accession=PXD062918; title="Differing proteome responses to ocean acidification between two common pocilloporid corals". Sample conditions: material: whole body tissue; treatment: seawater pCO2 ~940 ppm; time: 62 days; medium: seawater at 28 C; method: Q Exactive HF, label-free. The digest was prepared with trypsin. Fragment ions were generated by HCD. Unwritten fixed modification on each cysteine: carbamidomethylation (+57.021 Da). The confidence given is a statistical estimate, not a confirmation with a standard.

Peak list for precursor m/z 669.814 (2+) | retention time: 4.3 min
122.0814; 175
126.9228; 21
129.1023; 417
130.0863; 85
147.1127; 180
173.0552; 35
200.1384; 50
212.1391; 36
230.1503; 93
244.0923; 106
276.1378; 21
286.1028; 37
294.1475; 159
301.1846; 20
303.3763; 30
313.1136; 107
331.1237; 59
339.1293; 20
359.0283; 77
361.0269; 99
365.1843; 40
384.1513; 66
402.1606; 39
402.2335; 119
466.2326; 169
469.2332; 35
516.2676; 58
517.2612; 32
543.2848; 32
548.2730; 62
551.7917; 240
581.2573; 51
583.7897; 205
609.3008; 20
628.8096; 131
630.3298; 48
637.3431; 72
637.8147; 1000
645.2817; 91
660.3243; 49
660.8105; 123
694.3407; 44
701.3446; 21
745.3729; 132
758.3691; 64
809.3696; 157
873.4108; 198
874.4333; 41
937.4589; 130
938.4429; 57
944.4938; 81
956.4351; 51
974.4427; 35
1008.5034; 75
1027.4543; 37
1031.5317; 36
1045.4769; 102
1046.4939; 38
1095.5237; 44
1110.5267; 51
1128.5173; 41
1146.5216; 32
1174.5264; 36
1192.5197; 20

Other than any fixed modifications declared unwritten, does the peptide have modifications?
Yes (oxidation on M12).

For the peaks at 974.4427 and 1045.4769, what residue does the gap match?
The spacing of 71.0342 matches alanine (A), whose residue mass is 71.0371.

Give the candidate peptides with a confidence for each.
GDASAKDIDTAM[+15.9949]K (confident, 99%)

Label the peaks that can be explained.
129.1023 y1-H2O | 130.0863 y1-NH3 | 147.1127 y1 | 173.0552 b2 | 200.1384 internal-AK | 230.1503 y2-CH4SO | 244.0923 b3 | 276.1378 y2-H2O | 294.1475 y2 | 301.1846 y3-CH4SO | 313.1136 b4-H2O | 331.1237 b4 | 365.1843 y3 | 384.1513 b5-H2O | 402.1606 b5 | 402.2335 y4-CH4SO | 466.2326 y4 | 469.2332 y8++ | 516.2676 y10-CH4SO++ | 517.2612 y5-CH4SO | 548.2730 y10++ | 551.7917 y11-CH4SO++ | 581.2573 y5 | 583.7897 y11++ | 637.8147 p-CH4SO++ | 645.2817 b7 | 660.8105 p-H2O++ | 694.3407 y6 | 745.3729 y7-CH4SO | 758.3691 b8 | 809.3696 y7 | 937.4589 y8 | 956.4351 b10-H2O | 974.4427 b10 | 1008.5034 y9 | 1027.4543 b11-H2O | 1031.5317 y10-CH4SO | 1045.4769 b11 | 1095.5237 y10 | 1128.5173 b12-CH4SO | 1192.5197 b12

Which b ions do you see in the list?
b2, b3, b4, b5, b7, b8, b10, b11 and b12.

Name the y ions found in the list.
y1, y2, y3, y4, y5, y6, y7, y8, y9, y10 and y11.

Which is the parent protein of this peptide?
Hydroxyacyl-coenzyme A dehydrogenase, mitochondrial (HADH, A0A2B4STZ8), residues 253 to 265.